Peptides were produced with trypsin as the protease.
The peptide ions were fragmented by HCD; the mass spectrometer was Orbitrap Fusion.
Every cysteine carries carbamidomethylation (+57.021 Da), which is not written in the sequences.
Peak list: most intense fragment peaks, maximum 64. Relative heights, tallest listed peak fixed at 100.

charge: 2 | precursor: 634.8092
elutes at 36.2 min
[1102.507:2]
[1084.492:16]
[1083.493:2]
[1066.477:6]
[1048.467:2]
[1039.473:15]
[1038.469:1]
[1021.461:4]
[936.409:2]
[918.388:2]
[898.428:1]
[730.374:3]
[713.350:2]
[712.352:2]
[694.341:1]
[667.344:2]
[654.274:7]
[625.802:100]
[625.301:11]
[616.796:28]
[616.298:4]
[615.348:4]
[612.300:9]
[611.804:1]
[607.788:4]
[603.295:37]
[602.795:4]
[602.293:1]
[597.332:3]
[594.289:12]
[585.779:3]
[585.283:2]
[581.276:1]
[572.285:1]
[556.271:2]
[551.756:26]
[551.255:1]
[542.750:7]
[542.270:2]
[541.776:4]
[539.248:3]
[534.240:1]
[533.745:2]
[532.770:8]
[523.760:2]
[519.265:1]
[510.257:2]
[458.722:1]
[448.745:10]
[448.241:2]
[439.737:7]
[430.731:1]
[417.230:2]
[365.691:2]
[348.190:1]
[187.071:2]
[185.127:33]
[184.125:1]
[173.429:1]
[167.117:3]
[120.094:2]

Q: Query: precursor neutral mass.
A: First m/z − 1.00728, then × 2: 1267.604 Da.

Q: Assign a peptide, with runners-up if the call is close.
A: GEADR[Label:13C(6)15N(4)]DTYR[Label:13C(6)15N(4)]R[Label:13C(6)15N(4)] (confidence 99%)

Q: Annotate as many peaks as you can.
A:
y1: 185.127
y4: 615.348
y5: 730.374
y5 2+: 365.691
y6 2+: 448.745
y8 2+: 541.776
b2: 187.071
b5: 539.248
b6: 654.274
b8: 918.388
b9: 1084.492
b9 2+: 542.750
y1-H2O: 167.117
y4-H2O: 597.332
y5-NH3: 713.350
y6-H2O 2+: 439.737
y8-H2O 2+: 532.770
b9-H2O: 1066.477
b9-H2O 2+: 533.745
b9-NH3 2+: 534.240
parent-H2O 2+: 625.802

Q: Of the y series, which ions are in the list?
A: y1, y4, y5, y6 and y8.